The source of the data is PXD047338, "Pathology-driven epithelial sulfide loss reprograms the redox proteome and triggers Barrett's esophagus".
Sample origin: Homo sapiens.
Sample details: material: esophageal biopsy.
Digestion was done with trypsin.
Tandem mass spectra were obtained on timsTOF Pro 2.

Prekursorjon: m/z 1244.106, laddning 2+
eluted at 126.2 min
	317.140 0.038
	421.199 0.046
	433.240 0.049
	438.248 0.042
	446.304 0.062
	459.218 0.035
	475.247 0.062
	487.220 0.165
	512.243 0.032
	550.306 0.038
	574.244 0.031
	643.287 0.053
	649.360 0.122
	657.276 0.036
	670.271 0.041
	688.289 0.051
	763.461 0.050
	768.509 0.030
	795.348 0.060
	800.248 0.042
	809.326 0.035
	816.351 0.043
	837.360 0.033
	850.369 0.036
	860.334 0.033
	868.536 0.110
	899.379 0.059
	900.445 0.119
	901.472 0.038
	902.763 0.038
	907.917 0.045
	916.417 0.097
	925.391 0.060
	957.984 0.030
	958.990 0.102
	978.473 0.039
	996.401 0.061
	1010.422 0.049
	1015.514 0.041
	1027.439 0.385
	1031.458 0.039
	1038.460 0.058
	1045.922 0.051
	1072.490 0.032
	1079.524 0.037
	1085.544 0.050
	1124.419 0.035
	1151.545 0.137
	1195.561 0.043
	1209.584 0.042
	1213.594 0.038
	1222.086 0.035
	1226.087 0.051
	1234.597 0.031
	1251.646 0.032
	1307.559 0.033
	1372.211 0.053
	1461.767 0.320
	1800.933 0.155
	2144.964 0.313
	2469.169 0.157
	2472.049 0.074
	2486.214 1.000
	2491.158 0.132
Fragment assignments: {"b9": 1027.439, "b4": 487.220, "y11": 1151.545, "y17++": 900.445, "y9": 925.391, "b8": 899.379, "y10": 1038.460, "b6": 688.289, "y5": 433.240, "b9-NH3": 1010.422, "b6-H2O": 670.271, "a4": 459.218, "b5": 574.244}
Candidate sequences: {"[Gln->pyro-Glu]-QFIDSNPNQPLVILEM[Oxidation]ESGASAK": "probable, 90%"}
Calculated monoisotopic mass: 2486.1999 Da; Explained intensity: 23%; Cleavages seen: 9 of 22; Protein match: Alanine--tRNA ligase, cytoplasmic (AARS1, P49588); Measured neutral mass: 2486.197 Da; Residues whose order the peaks leave open: Q1-D4, P7-N8, P10-V12, E15-S18, G19-K23